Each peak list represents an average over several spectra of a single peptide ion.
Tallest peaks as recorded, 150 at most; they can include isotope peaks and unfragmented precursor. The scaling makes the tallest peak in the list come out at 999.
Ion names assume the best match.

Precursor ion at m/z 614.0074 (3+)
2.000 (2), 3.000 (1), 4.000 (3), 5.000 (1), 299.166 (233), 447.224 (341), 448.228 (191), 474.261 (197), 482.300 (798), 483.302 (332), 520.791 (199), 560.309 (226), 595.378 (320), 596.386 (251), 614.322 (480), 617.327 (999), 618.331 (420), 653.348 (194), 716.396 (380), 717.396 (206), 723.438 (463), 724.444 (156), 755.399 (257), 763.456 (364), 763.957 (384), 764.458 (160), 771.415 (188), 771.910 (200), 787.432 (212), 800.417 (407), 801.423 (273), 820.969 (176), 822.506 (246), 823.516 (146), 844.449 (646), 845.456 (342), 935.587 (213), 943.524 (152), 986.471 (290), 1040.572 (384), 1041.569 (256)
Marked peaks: 299.17 [b3] | 447.22 [y5] | 448.23 [y5+i] | 520.79 [y12(2+)] | 560.31 [y6] | 617.33 [y7] | 618.33 [y7+i] | 653.35 [b7] | 716.40 [y8] | 717.40 [y8+i] | 771.42 [y17(2+)] | 771.91 [y17(2+)+i] | 787.43 [y9] | 800.42 [b8] | 801.42 [b8+i] | 844.45 [y10] | 845.46 [y10+i] | 943.52 [y11] | 1040.57 [y12] | 1041.57 [y12+i]
Rank 1: AQVPISGFPVGAVGLGASGR - 99%
PTMs: none
Chemical formula: C82H134N24O24
Bonds covered: 10 of 19

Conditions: The biological source of the sample is Zea mays. How were the ions fragmented? By CID.